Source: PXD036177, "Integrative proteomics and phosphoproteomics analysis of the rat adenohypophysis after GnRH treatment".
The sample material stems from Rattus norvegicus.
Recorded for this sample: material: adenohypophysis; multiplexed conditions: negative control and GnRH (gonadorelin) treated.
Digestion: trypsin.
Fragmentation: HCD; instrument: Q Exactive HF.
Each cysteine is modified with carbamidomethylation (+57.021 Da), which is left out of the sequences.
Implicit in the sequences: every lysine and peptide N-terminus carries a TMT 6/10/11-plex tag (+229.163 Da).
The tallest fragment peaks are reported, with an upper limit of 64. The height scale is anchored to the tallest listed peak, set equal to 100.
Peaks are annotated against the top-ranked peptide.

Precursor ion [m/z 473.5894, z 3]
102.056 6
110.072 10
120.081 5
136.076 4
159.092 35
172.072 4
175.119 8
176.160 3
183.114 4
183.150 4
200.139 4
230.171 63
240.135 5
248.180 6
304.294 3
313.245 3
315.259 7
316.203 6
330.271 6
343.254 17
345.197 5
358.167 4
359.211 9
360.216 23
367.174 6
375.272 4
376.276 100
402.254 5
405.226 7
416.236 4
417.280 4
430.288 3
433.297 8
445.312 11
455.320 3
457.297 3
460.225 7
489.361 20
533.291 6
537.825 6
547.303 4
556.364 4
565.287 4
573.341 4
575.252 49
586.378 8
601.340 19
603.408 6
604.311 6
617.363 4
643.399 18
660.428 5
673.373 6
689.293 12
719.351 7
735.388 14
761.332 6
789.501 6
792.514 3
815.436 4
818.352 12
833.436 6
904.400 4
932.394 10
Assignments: 175.119 y1 +R, 405.226 y3 +MV, 533.291 y4 +Q, 719.351 y6 +DA, 343.254 b1 +I, 601.340 b3 +EE, 815.436 b5 +VD, 315.259 a1, 573.341 a3, 102.056 E immonium, 230.171 whole tag
Peptide: IEEVDAQMVR, probability 90%
Modifications: only the fixed ones
Chemical formula: C57[13C]4H104N15[15N]O20S
Intensity explained: 22%
Cleavages seen: 7 of 9
Protein: Cytochrome b-c1 complex subunit 1, mitochondrial (Uqcrc1, Q68FY0)
Position in protein: 433-442
Species: Rattus norvegicus
Stretches of unproven order: M8-V9
Looks chimeric with: DDDWGNIK (3+, m/z 474.26): 376.276 y1, 460.225 b2, 489.361 y2, 575.252 b3, 603.408 y3, 660.428 y4, 761.332 b4, 818.352 b5, 932.394 b6